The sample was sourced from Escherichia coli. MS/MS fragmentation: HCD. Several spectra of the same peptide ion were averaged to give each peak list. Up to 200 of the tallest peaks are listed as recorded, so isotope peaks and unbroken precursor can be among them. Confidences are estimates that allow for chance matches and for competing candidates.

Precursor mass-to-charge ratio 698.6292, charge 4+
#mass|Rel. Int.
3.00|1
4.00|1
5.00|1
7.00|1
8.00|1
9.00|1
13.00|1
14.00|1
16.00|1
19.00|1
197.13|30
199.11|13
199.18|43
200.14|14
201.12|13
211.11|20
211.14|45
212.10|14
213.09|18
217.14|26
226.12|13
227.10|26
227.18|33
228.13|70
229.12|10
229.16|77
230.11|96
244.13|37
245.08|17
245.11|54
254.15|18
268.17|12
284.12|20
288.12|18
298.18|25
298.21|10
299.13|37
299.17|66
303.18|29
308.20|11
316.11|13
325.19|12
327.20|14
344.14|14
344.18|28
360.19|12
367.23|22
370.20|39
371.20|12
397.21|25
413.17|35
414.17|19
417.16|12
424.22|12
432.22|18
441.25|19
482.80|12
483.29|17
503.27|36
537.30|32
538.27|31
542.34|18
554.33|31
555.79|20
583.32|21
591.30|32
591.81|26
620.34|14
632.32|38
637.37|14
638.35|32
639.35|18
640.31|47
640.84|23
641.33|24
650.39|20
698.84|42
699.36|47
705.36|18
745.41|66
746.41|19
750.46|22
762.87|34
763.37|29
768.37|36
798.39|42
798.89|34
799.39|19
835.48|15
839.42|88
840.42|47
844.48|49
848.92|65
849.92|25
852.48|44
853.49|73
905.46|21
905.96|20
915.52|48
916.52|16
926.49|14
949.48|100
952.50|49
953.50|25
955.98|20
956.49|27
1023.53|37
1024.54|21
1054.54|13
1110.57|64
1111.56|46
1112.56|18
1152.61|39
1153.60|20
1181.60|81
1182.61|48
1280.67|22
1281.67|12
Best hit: LNALAAITLTLTADEVASALAQHAEQR
Estimated probability: 0.99
PTMs: none
Elemental formula: C120H203N35O41
Calculated monoisotopic mass: 2790.4876 Da
Intensity explained: 52%
Order not shown by the fragments: L1-N2, L4-A5, I7-L9, H23-A24, Q26-R27
What each peak is:
y2+	303.18
y3+	432.22
y5+	640.31
y6+	768.37
y7+	839.42
y8+	952.50
y9+	1023.53
y10+	1110.57
y10++	555.79
y11+	1181.60
y11++	591.30
y12+	1280.67
y12++	640.84
y13++	705.36
y14++	762.87
y15++	798.39
y16++	848.92
y17++	905.46
y18++	955.98
b2+	228.13
b3+	299.17
b5+	483.29
b6+	554.33
y12-NH3++	632.32
y20-NH3++	1054.54
b2-NH3+	211.11
b6-NH3+	537.30
b7-NH3+	650.39
a2+	200.14
internal-EV-CO	201.12
internal-ASA-H2O	212.10
internal-EV	229.12
internal-ASA	230.11
internal-DE	245.08
internal-TAD	288.12
internal-ADE	316.11
internal-ALAA	327.20
internal-DEV	344.14
internal-NALA	370.20
internal-TADE	417.16
y11++ isotope	591.81
y12++ isotope	641.33
y14++ isotope	763.37
y15++ isotope	798.89
y15++ 2nd isotope	799.39
y7+ isotope	840.42
y17++ isotope	905.96
y8+ isotope	953.50
y18++ isotope	956.49
y9+ isotope	1024.54
y10+ isotope	1111.56
y10+ 2nd isotope	1112.56
y11+ isotope	1182.61
y12+ isotope	1281.67